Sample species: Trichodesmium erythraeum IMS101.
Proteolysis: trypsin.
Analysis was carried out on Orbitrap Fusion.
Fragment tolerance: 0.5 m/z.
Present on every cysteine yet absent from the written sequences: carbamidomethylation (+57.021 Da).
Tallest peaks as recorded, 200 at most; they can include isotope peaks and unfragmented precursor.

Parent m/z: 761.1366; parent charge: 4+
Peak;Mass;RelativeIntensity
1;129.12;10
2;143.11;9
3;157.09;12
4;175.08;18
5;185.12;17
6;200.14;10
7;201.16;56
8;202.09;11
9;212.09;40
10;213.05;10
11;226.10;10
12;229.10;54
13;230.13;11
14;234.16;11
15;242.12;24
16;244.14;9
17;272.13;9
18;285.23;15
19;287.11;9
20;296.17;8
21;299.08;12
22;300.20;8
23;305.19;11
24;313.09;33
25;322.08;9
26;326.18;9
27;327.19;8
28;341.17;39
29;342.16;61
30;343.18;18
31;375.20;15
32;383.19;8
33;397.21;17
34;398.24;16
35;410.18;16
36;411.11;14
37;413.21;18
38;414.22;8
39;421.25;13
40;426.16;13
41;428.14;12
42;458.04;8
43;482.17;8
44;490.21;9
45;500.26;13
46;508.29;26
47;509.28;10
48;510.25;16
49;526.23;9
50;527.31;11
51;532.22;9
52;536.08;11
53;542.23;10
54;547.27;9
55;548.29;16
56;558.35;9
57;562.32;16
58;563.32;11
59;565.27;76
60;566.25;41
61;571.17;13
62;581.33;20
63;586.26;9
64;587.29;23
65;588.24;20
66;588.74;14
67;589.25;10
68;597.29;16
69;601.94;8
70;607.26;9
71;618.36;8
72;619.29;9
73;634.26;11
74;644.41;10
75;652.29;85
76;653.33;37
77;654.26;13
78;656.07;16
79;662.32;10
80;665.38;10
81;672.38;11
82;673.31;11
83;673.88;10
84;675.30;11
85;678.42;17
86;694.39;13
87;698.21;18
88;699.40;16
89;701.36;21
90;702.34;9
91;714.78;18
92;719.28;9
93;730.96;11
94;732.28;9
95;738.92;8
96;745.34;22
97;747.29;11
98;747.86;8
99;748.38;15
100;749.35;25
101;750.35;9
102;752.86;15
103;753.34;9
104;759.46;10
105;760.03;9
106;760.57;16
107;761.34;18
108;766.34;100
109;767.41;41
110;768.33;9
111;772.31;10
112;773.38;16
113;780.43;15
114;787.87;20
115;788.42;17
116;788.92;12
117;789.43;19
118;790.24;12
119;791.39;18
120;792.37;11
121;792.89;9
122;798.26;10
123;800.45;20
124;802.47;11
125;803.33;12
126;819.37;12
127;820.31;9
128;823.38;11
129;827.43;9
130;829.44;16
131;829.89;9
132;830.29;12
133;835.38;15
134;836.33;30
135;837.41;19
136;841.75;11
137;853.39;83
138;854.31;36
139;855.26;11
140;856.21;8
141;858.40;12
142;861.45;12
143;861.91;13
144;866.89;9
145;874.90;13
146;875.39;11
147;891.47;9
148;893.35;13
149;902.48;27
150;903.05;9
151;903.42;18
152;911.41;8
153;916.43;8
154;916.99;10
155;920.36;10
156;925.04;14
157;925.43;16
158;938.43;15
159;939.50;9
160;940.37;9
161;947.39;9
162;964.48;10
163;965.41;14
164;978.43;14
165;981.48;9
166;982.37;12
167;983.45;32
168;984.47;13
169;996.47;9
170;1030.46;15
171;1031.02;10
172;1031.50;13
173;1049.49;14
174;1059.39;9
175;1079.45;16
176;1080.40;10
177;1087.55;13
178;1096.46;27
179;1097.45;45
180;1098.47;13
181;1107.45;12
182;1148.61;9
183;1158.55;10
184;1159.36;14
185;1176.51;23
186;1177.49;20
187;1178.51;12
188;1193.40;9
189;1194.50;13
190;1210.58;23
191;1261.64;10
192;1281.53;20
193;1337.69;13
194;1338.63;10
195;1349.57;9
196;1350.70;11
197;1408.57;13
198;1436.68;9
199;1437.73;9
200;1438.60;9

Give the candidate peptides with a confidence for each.
DILASYKEEKPNTIFVPNESNSGSVFR (99%)

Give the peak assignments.
y1-H2O (157.09), y1 (175.08), a2 (201.16), b2 (229.10), y2 (322.08), b3 (342.16), b4 (413.21), y3 (421.25), b5 (500.26), y4 (508.29), y4 M+1 (509.28), y5-H2O (547.27), y5 (565.27), y6 (652.29), y6 M+1 (653.33), y7-H2O (748.38), y7 (766.34), y7 M+1 (767.41), b7-H2O (773.38), b7 (791.39), b7 M+1 (792.37), y15^2 (827.43), y8-H2O (835.38), y8-NH3 (836.33), y8-NH3 M+1 (837.41), y8 (853.39), y8 M+1 (854.31), b15^2 or y16-H2O^2 (875.39), b8 (920.36), b16^2 (925.04), y9 (982.37), b18^2 (1030.46), b9 (1049.49), y10 (1096.46), y24^2 (1350.70)

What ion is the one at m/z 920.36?
That's b8 at m/z 920.36, in other words the first 8 residues (DILASYKE), charge 1+.

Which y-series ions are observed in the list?
y1, y2, y3, y4, y5, y6, y7, y8, y9, y10, y15 and y24.

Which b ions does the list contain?
b2, b3, b4, b5, b7, b8, b9, b16 and b18.

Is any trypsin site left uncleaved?
1 found, after K7.